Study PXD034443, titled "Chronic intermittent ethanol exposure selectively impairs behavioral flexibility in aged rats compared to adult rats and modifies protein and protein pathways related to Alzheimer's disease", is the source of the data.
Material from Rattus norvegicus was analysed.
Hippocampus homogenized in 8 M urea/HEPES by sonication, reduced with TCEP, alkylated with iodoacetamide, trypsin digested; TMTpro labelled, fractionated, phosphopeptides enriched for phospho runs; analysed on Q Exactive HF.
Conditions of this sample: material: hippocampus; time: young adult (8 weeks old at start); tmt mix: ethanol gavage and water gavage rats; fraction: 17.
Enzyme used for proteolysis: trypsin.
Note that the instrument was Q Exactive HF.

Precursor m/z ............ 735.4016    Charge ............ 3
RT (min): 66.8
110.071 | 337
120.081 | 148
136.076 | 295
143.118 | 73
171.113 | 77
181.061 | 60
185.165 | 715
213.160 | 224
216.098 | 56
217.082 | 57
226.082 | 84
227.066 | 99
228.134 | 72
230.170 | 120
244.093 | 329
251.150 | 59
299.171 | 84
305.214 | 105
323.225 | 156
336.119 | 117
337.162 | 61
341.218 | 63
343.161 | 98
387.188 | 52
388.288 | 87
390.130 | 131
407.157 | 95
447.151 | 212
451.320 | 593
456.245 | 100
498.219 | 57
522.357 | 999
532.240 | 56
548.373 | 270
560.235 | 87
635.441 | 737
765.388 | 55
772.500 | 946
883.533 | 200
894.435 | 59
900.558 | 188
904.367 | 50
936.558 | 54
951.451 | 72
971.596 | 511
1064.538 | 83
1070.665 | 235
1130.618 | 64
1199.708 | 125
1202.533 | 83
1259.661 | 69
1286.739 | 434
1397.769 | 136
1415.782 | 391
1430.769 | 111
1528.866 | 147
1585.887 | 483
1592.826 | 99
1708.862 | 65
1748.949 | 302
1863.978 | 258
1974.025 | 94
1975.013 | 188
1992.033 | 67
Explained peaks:
  451.320 y1 +K(tmtpro)
  522.357 y2 +A
  635.441 y3 +L
  772.500 y4 +H
  900.558 y5 +Q
  971.596 y6 +A
  1070.665 y7 +V
  1199.708 y8 +E
  1286.739 y9 +S
  1415.782 y10 +E
  1528.866 y11 +L
  1585.887 y12 +G
  1748.949 y13 +Y
  1863.978 y14 +D
  1992.033 y15 +Q
  213.160 b2 +LV
  341.218 b3 +Q
  456.245 b4 +D
  883.533 y5-17
  1397.769 y10-18
  1974.025 y15-18
  1975.013 y15-17
  185.165 a2
  143.118 GL-28 internal
  171.113 GL internal
  216.098 QD-28 internal
  217.082 ES internal
  228.134 VQ internal
  244.093 QD internal
  251.150 HL internal
  299.171 VAQ internal
  336.119 DYG internal
  337.162 AQH internal
  343.161 VQD internal
  387.188 GLES internal
  407.157 QDY internal
  110.071 imm. H
  136.076 imm. Y
  305.214 intact tag
Likeliest peptide: LVQDYGLESEVAQHLAK(tmtpro) (firm)
Modified residues: a TMTpro tag on K17; Theoretical neutral mass: 2203.1809 Da; Mass error: +0.9 ppm; Explained intensity: 81%; Source protein: Glycerol-3-phosphate dehydrogenase, mitochondrial (Gpd2, P35571); Organism: Rattus norvegicus; Order not shown by the fragments: L1-V2